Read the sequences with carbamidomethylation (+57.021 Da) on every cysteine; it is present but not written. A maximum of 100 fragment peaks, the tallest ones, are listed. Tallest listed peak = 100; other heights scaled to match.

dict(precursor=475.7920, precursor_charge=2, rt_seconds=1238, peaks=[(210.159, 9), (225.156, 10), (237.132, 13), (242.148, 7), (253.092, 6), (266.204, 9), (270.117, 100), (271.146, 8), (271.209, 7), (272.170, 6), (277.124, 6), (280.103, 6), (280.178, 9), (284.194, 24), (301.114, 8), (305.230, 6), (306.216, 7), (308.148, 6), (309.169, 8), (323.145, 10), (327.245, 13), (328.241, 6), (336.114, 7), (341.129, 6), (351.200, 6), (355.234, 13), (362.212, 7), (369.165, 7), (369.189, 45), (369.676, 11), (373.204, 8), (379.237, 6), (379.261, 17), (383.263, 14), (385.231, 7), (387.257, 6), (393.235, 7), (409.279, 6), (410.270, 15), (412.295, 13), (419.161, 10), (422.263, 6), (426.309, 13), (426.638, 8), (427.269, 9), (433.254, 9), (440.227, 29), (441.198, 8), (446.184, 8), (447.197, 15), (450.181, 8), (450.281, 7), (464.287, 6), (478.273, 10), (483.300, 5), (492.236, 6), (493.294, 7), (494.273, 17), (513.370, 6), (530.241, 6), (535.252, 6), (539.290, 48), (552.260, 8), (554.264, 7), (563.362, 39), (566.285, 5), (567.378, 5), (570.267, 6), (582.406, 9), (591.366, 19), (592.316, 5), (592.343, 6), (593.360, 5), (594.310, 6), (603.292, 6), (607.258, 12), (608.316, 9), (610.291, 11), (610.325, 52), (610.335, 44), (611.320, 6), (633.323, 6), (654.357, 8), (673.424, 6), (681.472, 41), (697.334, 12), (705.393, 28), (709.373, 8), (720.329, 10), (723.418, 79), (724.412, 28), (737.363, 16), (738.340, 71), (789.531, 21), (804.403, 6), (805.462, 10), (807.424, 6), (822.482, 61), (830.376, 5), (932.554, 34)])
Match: KVLAVAVHN - confident
PTMs: none; Monoisotopic mass: 949.5709 Da; Mass error: -1.5 ppm; Matched intensity: 36%; Bonds covered: 7 of 8; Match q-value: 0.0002; From protein: ATP-dependent Clp protease ATP-binding subunit ClpX (clpX, B8GX14); Residues: 85-93; Species: Caulobacter vibrioides; Neutral mass: 949.569 Da; Peptide ends: one end was not made by the enzyme; Residues the ladder does not order: H8-N9
Annotation: {"b2-H2O": 210.159, "y2-NH3": 253.092, "y2": 270.117, "LAVA internal": 355.234, "y7++": 362.212, "y3": 369.189, "b4": 412.295, "y4": 440.227, "y5": 539.290, "b6": 582.406, "y6": 610.335, "b7": 681.472, "y7": 723.418, "y8-NH3": 805.462, "y8": 822.482}

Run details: Species sampled: Caulobacter vibrioides NA1000. Conditions of this sample: strain: NA1000; material: whole cells. Protease for the digest: trypsin. The spectra were recorded on timsTOF Pro.